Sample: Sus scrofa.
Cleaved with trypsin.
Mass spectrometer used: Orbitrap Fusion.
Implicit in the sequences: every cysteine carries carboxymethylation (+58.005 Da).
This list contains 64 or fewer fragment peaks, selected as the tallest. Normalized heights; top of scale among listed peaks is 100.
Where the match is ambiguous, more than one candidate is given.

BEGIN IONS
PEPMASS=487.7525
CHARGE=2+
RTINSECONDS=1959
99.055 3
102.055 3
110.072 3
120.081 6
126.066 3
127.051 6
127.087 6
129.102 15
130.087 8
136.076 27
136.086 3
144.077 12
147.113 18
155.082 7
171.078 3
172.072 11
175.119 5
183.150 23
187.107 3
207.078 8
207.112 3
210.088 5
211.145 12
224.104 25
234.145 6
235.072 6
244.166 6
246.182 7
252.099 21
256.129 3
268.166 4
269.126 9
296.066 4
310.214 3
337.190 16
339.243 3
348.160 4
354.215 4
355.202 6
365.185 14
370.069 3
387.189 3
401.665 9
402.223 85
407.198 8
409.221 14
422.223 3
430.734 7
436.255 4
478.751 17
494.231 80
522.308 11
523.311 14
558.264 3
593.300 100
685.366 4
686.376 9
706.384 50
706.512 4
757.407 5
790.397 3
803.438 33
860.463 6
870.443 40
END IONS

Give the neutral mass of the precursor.
Computed: 973.490 Da. Method: (m/z − 1.00728) × 2.

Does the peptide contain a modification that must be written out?
No, none.

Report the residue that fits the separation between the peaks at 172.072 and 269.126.
Taking the difference yields 97.054, in agreement with proline (P), residue mass 97.053.

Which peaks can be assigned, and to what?
- y1 +K, 147.113
- y2 +V, 246.182
- y3 +C, 407.198
- y4 +S, 494.231
- y5 +V, 593.300
- y6 +L, 706.384
- y7 +P, 803.438
- y7++, 402.223
- y8 +G, 860.463
- y8++, 430.734
- b2 +NG, 172.072
- b3 +P, 269.126
- y1-H2O, 129.102
- y1-NH3, 130.087
- y8-NH3++, 422.223
- b3-NH3, 252.099
- b4-NH3, 365.185
- a2, 144.077
- p-H2O++, 478.751
- int(GP-CO), 127.087
- int(GP), 155.082
- int(PL-CO), 183.150
- int(VS), 187.107
- int(PL), 211.145
- int(GPL), 268.166
- int(PLV), 310.214
- int(PLVSC), 558.264

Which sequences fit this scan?
NGPLVSCVK, 0.99

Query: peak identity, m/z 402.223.
Ion: y7++. m/z: 402.223. Corresponds to the last 7 residues (PLVSCVK), charge 2+.